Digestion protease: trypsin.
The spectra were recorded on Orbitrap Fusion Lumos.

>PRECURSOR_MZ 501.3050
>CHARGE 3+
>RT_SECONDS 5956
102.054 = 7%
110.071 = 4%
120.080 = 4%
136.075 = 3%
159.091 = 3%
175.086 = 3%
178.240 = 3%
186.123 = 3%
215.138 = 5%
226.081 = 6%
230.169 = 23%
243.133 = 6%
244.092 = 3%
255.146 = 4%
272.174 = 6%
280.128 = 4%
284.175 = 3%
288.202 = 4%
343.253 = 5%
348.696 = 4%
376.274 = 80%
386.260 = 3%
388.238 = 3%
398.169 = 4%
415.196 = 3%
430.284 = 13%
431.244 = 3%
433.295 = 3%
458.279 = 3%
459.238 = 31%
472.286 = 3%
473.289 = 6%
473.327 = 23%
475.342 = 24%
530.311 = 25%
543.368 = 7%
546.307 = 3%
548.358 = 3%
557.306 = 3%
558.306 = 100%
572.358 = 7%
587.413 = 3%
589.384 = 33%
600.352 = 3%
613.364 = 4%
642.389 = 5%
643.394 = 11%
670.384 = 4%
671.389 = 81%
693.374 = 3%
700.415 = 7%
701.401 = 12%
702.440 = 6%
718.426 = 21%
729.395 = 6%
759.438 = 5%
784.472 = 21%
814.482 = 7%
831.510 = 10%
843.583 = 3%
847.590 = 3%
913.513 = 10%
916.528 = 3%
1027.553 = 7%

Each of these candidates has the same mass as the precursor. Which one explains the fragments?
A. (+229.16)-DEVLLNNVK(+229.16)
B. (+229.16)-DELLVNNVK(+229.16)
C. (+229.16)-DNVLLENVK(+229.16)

Choice C, (+229.16)-DNVLLENVK(+229.16). b and y ions with a match: 5 for A, 6 for B and 11 for C.

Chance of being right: 99%
Fragment ions:
m/z 102.054: E immonium
m/z 215.138: internal-LE-CO
m/z 226.081: internal-EN-H2O
m/z 230.169: whole tag
m/z 243.133: internal-LE
m/z 244.092: internal-EN
m/z 376.274: y1
m/z 431.244: a2
m/z 459.238: b2
m/z 475.342: y2
m/z 530.311: a3
m/z 558.306: b3
m/z 572.358: y3-NH3
m/z 589.384: y3
m/z 643.394: a4
m/z 671.389: b4
m/z 700.415: y4-H2O
m/z 701.401: y4-NH3
m/z 718.426: y4
m/z 784.472: b5
m/z 814.482: y5-NH3
m/z 831.510: y5
m/z 913.513: b6
m/z 1027.553: b7